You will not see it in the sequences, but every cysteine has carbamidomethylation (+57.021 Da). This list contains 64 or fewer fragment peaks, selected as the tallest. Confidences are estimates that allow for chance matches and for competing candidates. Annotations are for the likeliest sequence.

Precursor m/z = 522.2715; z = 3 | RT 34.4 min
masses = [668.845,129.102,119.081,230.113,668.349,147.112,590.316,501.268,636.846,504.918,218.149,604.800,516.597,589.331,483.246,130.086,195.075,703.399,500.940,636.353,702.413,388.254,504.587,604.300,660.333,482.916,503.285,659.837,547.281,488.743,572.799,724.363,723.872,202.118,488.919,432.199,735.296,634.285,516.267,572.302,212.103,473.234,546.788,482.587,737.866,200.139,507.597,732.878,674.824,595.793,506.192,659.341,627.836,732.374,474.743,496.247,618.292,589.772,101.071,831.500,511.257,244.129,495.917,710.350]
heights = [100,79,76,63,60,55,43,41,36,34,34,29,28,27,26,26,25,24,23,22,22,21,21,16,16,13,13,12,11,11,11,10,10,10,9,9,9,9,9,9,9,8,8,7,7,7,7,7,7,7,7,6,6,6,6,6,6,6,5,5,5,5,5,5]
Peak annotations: 101.07 imm. Q | 129.10 y1-H2O | 130.09 y1-NH3 | 147.11 y1 | 200.14 y2-H2O | 202.12 a2 | 212.10 b2-H2O | 218.15 y2 | 230.11 b2 | 388.25 y4 | 432.20 b7^2 | 473.23 b4 | 488.74 b8^2 | 500.94 p-CH4SO^3 | 506.19 internal KDM(ox)D | 516.27 p-H2O^3 | 516.60 p-NH3^3 | 546.79 y10^2 | 572.30 y6-NH3 | 589.33 y6 | 595.79 y11-NH3^2 | 604.30 y11^2 | 636.35 y12-CH4SO^2 | 659.34 y12-H2O^2 | 659.84 y12-NH3^2 | 660.33 y12-NH3^2 M+1 | 668.35 y12^2 | 702.41 y7 | 723.87 y13-NH3^2 | 732.37 y13^2 | 732.88 y13^2 M+1 | 735.30 b6
Peptide: TQKDM(ox)DKLSNGLAK
Estimated probability: 99%
Calculated mass: 1563.7927 Da; Precursor mass error: +0.0 ppm; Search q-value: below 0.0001; Order not fixed by the main ion series: M5-D6, S9-N10, G11-L12

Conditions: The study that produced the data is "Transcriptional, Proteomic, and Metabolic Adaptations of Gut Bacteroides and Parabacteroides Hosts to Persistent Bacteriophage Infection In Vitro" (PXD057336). Protease used: trypsin. Peptides were fragmented with HCD and the spectra were recorded on Orbitrap Exploris 480.